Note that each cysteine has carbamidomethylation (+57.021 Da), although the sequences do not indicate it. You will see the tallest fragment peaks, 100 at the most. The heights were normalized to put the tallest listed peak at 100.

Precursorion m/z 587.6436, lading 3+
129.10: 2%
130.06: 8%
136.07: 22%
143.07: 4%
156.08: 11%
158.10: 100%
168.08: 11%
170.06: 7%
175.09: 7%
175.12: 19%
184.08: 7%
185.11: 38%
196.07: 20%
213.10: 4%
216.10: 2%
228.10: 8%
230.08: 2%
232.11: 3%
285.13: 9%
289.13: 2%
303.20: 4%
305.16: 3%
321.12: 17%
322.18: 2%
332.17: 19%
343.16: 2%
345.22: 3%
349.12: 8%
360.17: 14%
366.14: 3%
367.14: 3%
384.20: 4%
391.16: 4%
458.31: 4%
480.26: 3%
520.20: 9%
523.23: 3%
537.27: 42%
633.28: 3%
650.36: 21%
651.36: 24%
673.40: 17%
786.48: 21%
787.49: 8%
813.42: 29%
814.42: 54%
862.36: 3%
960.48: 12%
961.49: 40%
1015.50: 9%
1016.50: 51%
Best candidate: [+26.0157]-SNYELNDILSQLGIR
Conf.: 0.85
Calculated mass: 1759.9105 Da | Share of listed intensity explained: 15% | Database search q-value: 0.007 | Residues whose order the peaks leave open: S1-N2, N6-D7, S10-Q11, G13-I14
Peak labels:
- 136.07: immonium Y
- 786.48: y(7)
- 175.12: y(1)
- 673.40: y(6)
- 520.20: b(4)
- 228.10: b(2)
- 458.31: y(4)
- 391.16: b(3)
- 862.36: b(7)
- 345.22: y(3)
- 633.28: b(5)

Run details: Protease: trypsin.